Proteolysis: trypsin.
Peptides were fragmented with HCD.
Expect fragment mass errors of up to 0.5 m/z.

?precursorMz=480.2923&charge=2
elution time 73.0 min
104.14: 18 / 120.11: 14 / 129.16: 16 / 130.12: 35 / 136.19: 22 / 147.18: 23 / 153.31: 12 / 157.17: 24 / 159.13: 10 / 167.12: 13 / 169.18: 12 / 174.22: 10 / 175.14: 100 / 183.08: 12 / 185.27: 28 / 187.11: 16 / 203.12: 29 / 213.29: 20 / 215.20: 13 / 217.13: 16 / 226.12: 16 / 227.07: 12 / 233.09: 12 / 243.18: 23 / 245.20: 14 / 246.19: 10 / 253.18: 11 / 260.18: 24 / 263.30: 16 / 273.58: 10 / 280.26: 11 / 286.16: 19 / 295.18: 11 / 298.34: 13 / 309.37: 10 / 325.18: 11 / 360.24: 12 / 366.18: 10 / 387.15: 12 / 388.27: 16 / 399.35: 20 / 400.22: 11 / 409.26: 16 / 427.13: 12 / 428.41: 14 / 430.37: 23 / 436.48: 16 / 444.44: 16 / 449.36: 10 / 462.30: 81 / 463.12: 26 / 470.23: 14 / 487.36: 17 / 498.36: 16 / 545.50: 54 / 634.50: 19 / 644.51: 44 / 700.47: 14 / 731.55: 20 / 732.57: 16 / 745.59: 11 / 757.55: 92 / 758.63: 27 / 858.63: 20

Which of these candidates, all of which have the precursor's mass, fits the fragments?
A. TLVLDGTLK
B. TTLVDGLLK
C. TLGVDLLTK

B

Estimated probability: 99%
Ion assignments: [(129.16, "y1-H2O"), (130.12, "y1-NH3"), (147.18, "y1"), (175.14, "a2"), (203.12, "b2"), (260.18, "y2"), (298.34, "b3-H2O"), (430.37, "y4"), (545.50, "y5"), (644.51, "y6"), (700.47, "b7"), (757.55, "y7"), (758.63, "y7 13C"), (858.63, "y8")]